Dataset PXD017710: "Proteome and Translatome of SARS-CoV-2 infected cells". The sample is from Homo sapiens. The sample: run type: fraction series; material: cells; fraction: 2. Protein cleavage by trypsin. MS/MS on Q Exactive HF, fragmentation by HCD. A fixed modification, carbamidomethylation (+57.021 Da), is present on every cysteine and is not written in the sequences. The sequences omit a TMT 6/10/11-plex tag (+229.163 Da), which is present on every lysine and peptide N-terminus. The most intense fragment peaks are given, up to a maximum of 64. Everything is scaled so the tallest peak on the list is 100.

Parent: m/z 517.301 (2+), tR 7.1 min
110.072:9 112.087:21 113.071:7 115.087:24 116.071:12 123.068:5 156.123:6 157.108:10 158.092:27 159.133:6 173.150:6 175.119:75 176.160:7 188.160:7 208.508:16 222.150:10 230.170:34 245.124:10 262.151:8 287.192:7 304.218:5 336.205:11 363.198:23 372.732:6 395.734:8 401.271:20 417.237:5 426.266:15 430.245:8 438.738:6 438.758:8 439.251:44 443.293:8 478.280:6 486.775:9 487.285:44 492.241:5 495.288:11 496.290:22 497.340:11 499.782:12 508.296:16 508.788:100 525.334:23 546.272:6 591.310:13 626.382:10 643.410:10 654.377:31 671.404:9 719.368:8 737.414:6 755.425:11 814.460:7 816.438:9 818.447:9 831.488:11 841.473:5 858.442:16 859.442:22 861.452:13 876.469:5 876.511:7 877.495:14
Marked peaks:
175.12: y1 +R
262.15: y2 +S
363.20: y3 +T
492.24: y4 +E
591.31: y5 +V
287.19: b1 +G
443.29: b2 +R
671.40: b4 +VE
336.21: b4^2+
430.25: b6^2+ +TS
157.11: y1-18
158.09: y1-17
245.12: y2-17
426.27: b2-17
525.33: b3-17
654.38: b4-17
755.43: b5-17
841.47: b6-18
643.41: a4
508.30: p-18^2+
508.79: p-17^2+
112.09: Imm-R-17
230.17: cleaved tag
Leading candidate: GRVETSR, probability 0.99
Modified residues: only the fixed ones
Molecular formula: C39[13C]4H77N14[15N]O14
Calculated monoisotopic mass: 1032.5879 Da
Backbone bonds with an ion: 6 of 6
Source protein: Matrin-3 (MATR3, P43243)
Protein positions: 392-398
Precursor neutral mass: 1032.587 Da
Residues whose order the peaks leave open: none